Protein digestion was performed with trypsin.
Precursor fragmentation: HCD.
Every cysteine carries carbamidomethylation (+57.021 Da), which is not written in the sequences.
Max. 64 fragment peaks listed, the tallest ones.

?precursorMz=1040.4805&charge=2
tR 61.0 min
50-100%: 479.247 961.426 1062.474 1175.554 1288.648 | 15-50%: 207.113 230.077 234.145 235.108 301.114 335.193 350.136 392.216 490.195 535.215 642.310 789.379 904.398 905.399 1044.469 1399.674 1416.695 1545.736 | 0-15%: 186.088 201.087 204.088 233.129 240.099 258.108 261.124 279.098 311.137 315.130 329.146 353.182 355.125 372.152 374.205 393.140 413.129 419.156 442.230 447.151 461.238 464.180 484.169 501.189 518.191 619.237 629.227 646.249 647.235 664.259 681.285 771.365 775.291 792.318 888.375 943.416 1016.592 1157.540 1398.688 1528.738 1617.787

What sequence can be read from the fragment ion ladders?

Precursor m/z 1040.4805 at 2+ works out to 2078.946 Da neutral mass.

y ladder from the C-terminus, baseline water + proton = 19.018:
y2 234.145: +215.127 = a gap consistent with K + S
y3 335.193: +101.048 = T
y4 392.216: +57.023 = G
y5 479.247: +87.031 = S
y6 642.310: +163.063 = Y
y7 789.379: +147.069 = F
y8 904.398: +115.019 = D
y9 961.426: +57.028 = G
y10 1062.474: +101.048 = T
y11 1175.554: +113.080 = L/I
y12 1288.648: +113.094 = L/I
y13 1416.695: +128.047 = Q
y14 1545.736: +129.041 = E
From the last y ion to the intact peptide (MH+): 534.22 = a gap, left open

From the N-terminus, the b series, with one proton (1.007) as its origin:
b2 235.108: +234.101 = a gap consistent with A + Y, or F + S, or H + P
b3 350.136: +115.028 = D
b4 464.180: +114.044 = N
b5 535.215: +71.035 = A
b6 664.259: +129.044 = E
b7 792.318: +128.059 = Q
b8 905.399: +113.081 = L/I

Combined: [234.101 Da]DNAEQLLTGDFYSGT[215.127 Da]. These steps give only the mass of each gap. L is written for L/I.

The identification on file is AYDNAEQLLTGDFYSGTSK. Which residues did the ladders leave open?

The gap of 234.101 is AY, calculated 234.100.
The gap of 215.127 is SK, calculated 215.127.
Calculated mass 2078.943 Da; observed 2078.946 Da.

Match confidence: 99%
Fragment assignments: 186.088 = int(NA); 201.087 = int(AE); 207.113 = a2; 230.077 = int(DN); 234.145 = y2; 235.108 = b2; 240.099 = int(EQ-H2O); 258.108 = int(EQ); 279.098 = int(YD); 301.114 = int(DNA); 311.137 = int(FY); 315.130 = int(NAE); 329.146 = int(AEQ); 335.193 = y3; 350.136 = b3; 374.205 = y4-H2O; 392.216 = y4; 393.140 = int(YDN); 442.230 = int(AEQL); 447.151 = b4-NH3; 461.238 = y5-H2O; 464.180 = b4; 479.247 = y5; 518.191 = b5-NH3; 535.215 = b5; 642.310 = y6; 646.249 = b6-H2O; 647.235 = b6-NH3; 664.259 = b6; 771.365 = y7-H2O; 775.291 = b7-NH3; 789.379 = y7; 792.318 = b7; 888.375 = b8-NH3; 904.398 = y8; 905.399 = b8; 943.416 = y9-H2O; 961.426 = y9; 1044.469 = y10-H2O; 1062.474 = y10; 1157.540 = y11-H2O; 1175.554 = y11; 1288.648 = y12; 1398.688 = y13-H2O; 1399.674 = y13-NH3; 1416.695 = y13; 1545.736 = y14